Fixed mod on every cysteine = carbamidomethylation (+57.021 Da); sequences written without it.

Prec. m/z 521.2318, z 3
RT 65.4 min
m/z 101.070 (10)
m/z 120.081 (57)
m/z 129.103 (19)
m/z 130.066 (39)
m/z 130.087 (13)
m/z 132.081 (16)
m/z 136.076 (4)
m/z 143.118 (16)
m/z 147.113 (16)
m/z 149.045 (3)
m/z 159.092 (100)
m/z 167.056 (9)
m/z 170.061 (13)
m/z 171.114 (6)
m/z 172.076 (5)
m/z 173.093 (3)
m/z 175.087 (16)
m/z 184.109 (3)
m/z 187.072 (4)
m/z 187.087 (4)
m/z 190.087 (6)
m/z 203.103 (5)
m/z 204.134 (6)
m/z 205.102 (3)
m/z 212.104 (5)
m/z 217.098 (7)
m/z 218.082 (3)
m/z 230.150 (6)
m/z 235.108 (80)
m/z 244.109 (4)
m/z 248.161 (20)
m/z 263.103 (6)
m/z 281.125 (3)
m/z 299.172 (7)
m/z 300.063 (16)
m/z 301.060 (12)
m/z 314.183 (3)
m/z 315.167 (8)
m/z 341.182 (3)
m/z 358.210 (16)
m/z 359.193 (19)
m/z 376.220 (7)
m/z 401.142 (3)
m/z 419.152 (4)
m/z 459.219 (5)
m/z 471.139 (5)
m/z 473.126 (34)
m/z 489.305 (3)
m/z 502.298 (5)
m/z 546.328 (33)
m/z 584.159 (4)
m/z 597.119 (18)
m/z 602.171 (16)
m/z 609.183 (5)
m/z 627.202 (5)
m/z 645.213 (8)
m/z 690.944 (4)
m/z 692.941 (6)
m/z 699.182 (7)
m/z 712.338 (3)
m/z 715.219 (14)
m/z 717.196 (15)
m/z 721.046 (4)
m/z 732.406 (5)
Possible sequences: {"DFADEDIWGIQTK with an aluminium ion in place of three protons (+23.958 Da) (unlocalised)": 0.90}
Protein: Flagellar filament outer layer protein (HMPREF9195_02104, A0AA87TE87)
Location: 293-305
Measured neutral mass: 1560.674 Da
Assignments:
| m/z | ion |
|---|---|
| 147.113 | y1+ |
| 248.161 | y2+ |
| 376.220 | y3+ |
| 489.305 | y4+ |
| 546.328 | y5+ |
| 732.406 | y6+ |
| 263.103 | b2+ |
| 473.126 | b4+ |
| 602.171 | b5+ |
| 717.196 | b6+ |
| 129.103 | y1-H2O+ |
| 130.087 | y1-NH3+ |
| 230.150 | y2-H2O+ |
| 358.210 | y3-H2O+ |
| 359.193 | y3-NH3+ |
| 584.159 | b5-H2O+ |
| 699.182 | b6-H2O+ |
| 235.108 | a2+ |
| 143.118 | int. GI-CO |
| 171.114 | int. GI |
| 244.109 | int. WG |
| 299.172 | int. GIQ |
| 101.070 | imm(Q) |
| 120.081 | imm(F) |
| 159.092 | imm(W) |

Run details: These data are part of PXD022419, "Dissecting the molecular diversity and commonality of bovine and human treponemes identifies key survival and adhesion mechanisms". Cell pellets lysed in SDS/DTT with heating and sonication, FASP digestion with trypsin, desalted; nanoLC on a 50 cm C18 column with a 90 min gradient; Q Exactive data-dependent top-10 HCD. The sample: material: cell pellet. Proteins were proteolysed with trypsin. MS used: Q Exactive.